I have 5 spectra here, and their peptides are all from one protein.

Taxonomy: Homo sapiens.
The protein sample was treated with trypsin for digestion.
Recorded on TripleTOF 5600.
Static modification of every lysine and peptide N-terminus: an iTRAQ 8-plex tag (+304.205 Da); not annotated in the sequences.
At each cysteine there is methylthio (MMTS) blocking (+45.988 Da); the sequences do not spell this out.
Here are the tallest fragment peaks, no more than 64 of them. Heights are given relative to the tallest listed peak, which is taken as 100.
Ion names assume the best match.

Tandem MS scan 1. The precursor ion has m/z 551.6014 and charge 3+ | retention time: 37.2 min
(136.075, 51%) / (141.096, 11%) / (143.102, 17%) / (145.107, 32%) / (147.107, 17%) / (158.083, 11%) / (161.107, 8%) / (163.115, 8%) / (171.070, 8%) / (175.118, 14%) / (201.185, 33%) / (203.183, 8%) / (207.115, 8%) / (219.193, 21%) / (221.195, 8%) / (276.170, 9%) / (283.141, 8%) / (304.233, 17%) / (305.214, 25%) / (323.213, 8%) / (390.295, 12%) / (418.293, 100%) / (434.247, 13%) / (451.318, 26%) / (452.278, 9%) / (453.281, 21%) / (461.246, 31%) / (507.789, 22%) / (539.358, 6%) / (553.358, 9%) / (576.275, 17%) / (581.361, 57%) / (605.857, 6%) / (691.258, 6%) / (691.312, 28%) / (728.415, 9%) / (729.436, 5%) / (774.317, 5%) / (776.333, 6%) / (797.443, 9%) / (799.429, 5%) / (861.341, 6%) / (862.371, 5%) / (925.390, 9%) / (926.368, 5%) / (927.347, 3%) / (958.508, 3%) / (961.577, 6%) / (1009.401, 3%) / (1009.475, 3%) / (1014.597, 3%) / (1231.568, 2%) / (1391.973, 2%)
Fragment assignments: {"b1": 418.29, "b2": 581.36, "immonium Y": 136.08, "y4": 461.25, "y6": 691.31, "cleaved tag": 305.21, "y5": 576.28, "y1": 175.12, "a1": 390.30, "b4-H2O": 797.44, "a2": 553.36, "y2": 276.17, "b3": 728.42, "b8-H2O": 1231.57}
First choice: LYFSM(ox)DDGQTR
Confidence: confident

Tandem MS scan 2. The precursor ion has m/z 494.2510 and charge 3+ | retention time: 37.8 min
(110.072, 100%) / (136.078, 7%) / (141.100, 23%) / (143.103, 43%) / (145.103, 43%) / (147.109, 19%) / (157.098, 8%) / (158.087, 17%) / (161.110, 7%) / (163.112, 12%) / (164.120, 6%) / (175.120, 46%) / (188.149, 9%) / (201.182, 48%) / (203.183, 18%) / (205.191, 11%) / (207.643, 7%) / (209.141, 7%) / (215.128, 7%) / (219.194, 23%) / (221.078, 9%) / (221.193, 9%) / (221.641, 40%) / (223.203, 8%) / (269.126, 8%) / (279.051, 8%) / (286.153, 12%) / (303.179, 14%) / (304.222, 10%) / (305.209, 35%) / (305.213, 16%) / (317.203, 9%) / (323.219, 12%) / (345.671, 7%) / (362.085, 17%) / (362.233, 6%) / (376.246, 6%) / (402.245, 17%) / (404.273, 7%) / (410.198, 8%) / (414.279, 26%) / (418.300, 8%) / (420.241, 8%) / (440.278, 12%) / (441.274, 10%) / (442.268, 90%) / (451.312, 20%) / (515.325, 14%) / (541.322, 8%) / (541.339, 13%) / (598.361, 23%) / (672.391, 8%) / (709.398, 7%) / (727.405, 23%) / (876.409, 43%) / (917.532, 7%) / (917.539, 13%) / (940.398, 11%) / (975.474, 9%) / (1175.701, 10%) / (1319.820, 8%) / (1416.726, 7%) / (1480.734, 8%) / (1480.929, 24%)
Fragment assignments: {"immonium H": 110.07, "b1": 442.27, "y1": 175.12, "y7-CH4SO": 876.41, "b1(2+)": 221.64, "a1": 414.28, "y6-CH4SO": 727.41, "y3": 402.25, "cleaved tag": 305.21, "y4": 515.33, "y2": 303.18, "b2": 541.34, "y2-NH3": 286.15, "y7": 940.40, "y8-CH4SO": 975.47, "precursor": 1480.73, "b4(2+)": 410.20, "b3(2+)": 345.67}
First choice: HVCEM(ox)LVQR
Confidence: confident

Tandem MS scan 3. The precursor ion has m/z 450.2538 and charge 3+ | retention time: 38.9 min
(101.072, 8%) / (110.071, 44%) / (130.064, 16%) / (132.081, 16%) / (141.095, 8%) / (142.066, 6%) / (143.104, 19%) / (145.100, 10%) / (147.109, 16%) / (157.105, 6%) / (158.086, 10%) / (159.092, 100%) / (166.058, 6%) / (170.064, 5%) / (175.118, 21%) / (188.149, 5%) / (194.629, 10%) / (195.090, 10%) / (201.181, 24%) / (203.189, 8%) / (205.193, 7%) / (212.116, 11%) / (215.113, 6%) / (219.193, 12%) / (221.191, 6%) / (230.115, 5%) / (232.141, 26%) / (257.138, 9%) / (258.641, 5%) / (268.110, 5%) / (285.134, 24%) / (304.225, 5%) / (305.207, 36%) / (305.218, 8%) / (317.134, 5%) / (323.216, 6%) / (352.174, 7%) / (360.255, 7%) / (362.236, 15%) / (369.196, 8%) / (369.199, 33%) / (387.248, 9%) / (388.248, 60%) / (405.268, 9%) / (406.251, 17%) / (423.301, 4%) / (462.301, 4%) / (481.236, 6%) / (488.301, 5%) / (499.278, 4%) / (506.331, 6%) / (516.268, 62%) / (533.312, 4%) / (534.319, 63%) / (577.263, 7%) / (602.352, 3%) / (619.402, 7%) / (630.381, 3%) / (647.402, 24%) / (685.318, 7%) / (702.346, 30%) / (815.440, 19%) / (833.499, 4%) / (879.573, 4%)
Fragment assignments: {"immonium W": 159.09, "b2": 534.32, "y4": 516.27, "immonium H": 110.07, "y3": 369.20, "y5": 702.35, "y2": 232.14, "b3": 647.40, "int FH": 285.13, "y1": 175.12, "y6": 815.44, "int FH-CO": 257.14, "immonium Q": 101.07, "a3": 619.40, "y3-NH3": 352.17, "y5-NH3": 685.32, "a2": 506.33, "y2-NH3": 215.11, "y4(2+)": 258.64, "b3-NH3": 630.38}
First choice: TQLWFHGR
Confidence: confident

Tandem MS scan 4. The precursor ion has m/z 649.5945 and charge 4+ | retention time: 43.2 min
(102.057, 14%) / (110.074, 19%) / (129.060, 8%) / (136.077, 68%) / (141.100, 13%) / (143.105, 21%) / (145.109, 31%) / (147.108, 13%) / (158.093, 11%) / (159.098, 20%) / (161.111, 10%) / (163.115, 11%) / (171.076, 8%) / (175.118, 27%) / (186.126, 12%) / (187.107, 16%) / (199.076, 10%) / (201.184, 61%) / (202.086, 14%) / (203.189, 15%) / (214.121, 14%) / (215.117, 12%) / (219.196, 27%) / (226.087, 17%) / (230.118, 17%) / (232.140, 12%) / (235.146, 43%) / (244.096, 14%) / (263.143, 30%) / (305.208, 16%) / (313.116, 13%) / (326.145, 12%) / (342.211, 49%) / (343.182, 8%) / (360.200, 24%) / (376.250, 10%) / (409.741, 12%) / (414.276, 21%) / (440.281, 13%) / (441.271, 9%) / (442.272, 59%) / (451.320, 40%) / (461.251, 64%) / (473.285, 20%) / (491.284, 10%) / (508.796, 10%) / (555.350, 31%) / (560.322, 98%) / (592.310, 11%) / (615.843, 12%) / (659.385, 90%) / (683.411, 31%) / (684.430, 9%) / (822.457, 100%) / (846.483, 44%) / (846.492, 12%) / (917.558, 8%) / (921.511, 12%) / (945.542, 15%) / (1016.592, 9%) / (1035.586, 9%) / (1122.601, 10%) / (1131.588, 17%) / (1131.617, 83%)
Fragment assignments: {"y7": 822.46, "y5": 560.32, "y6": 659.39, "b7": 1131.62, "immonium Y": 136.08, "y4": 461.25, "b1": 442.27, "b3(2+)": 342.21, "b4": 846.48, "b3": 683.41, "b2": 555.35, "y1": 175.12, "y3": 360.20, "a1": 414.28, "b5(2+)": 473.29, "b5": 945.54, "int VN": 214.12, "int NE": 244.10, "y2": 232.14, "y2-NH3": 215.12, "b8(2+)": 615.84, "y8": 921.51, "y1-NH3": 158.09, "y10": 1122.60, "b6(2+)": 508.80, "b6": 1016.59, "a5": 917.56}
First choice: HLQYVADVNESNVYVVTQGR
Confidence: confident

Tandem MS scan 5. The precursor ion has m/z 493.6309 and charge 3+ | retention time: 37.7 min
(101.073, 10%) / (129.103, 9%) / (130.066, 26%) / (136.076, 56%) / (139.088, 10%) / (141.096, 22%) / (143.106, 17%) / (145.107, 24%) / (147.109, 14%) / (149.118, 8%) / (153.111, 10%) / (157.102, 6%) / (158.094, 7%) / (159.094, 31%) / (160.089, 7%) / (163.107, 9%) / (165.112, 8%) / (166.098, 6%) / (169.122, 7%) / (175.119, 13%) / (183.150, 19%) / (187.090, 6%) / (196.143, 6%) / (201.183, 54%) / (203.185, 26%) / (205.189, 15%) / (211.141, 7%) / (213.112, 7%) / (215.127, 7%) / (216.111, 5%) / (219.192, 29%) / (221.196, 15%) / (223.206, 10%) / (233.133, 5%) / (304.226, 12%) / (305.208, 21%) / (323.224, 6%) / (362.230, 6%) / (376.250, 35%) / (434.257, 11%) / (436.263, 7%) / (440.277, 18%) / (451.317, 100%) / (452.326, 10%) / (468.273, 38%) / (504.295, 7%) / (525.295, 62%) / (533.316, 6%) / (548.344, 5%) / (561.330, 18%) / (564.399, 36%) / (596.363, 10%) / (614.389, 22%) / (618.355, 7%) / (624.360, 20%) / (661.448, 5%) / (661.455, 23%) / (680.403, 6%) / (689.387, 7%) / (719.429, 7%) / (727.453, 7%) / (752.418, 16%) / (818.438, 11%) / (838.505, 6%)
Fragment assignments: {"y1": 451.32, "b2": 525.30, "immonium Y": 136.08, "b1": 468.27, "y2": 614.39, "cleaved tag": 305.21, "b3": 624.36, "a1": 440.28, "b4": 752.42, "a3": 596.36, "y3": 727.45, "y4-NH3": 838.51}
First choice: YGVQLYK
Confidence: confident

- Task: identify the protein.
  Growth factor receptor-bound protein 7 (GRB7, Q14451).

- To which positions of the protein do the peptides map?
  HVCEMLVQR (126-134), HLQYVADVNESNVYVVTQGR (271-290), YGVQLYK (338-344), TQLWFHGR (428-435), LYFSMDDGQTR (491-501).

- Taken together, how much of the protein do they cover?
  55 of 532 amino acid residues (10%).